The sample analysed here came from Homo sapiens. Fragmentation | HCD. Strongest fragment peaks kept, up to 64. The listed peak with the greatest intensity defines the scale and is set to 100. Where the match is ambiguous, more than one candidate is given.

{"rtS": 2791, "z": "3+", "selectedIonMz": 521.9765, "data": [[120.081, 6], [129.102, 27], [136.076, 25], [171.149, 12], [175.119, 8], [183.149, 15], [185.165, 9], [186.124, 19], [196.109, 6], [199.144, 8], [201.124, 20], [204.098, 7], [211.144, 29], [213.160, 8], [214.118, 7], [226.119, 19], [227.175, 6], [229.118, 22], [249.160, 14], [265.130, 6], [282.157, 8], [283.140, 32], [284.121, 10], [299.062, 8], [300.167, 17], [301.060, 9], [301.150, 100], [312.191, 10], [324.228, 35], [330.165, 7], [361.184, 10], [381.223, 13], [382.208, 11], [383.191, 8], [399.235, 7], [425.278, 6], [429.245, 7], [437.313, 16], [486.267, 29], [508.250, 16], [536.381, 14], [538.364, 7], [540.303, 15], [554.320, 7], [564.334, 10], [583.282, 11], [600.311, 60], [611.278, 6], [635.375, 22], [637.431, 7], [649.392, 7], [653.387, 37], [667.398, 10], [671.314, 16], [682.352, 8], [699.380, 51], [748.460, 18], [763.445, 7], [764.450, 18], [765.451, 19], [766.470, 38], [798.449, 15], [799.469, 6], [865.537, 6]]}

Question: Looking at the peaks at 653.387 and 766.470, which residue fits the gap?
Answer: The spacing comes out at 113.083. That corresponds to leucine or isoleucine (L/I), residue mass 113.084.

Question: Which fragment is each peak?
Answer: 204.098 y2; 301.150 y3; 429.245 y4; 486.267 y5; 600.311 y6; 699.380 y7; 798.449 y8; 229.118 b2; 330.165 b3; 540.303 b5; 653.387 b6; 766.470 b7; 865.537 b8; 283.140 y3-H2O; 284.121 y3-NH3; 583.282 y6-NH3; 682.352 y7-NH3; 635.375 b6-H2O; 748.460 b7-H2O; 201.124 a2; 171.149 internal VV-CO; 183.149 internal PL-CO; 185.165 internal LV-CO; 186.124 internal GK; 199.144 internal VV; 211.144 internal PL; 213.160 internal LV; 214.118 internal VN; 226.119 internal PQ; 227.175 internal LL; 300.167 internal NGK; 312.191 internal TPL; 324.228 internal PLL; 399.235 internal VNGK; 425.278 internal TPLL; 437.313 internal PLLL; 536.381 internal PLLLV

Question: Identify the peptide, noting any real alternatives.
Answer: VETPLLLVVNGKPQG
ID confidence: firm